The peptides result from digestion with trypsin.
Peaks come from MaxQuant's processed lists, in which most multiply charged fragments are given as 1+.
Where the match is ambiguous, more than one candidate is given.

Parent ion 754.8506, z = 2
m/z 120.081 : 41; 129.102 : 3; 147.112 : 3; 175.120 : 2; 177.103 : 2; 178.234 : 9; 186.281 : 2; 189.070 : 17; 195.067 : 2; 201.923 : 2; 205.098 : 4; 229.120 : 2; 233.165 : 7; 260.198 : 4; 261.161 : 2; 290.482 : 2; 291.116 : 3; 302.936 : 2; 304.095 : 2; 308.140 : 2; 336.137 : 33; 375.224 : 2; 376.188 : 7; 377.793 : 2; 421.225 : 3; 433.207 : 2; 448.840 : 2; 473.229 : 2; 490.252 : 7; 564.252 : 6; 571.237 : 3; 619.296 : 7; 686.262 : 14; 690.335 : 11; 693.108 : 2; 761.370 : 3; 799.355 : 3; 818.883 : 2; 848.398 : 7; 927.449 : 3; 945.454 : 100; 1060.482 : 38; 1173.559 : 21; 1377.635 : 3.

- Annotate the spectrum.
  120.08 immonium F, 129.10 y1-H2O, 147.11 y1, 177.10 internal GF-CO, 189.07 b2, 205.10 internal GF, 229.12 internal LD, 233.17 internal FL-CO, 260.20 y2, 261.16 internal FL, 308.14 a3, 336.14 b3, 375.22 y3, 376.19 internal FLD, 433.21 internal GFLD, 473.23 y9 2+, 490.25 y4, 564.25 b5, 571.24 internal PSAAED, 619.30 y5, 690.34 y6, 761.37 y7, 848.40 y8, 927.45 y9-H2O, 945.45 y9, 1060.48 y10, 1173.56 y11, 1377.64 y13

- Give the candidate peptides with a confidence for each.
  1) MGFLDPSAAEDDLK (99%)

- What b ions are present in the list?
  b2, b3 and b5.

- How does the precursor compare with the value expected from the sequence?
  The theoretical m/z is 754.8505, which gives an error of +0.1 ppm.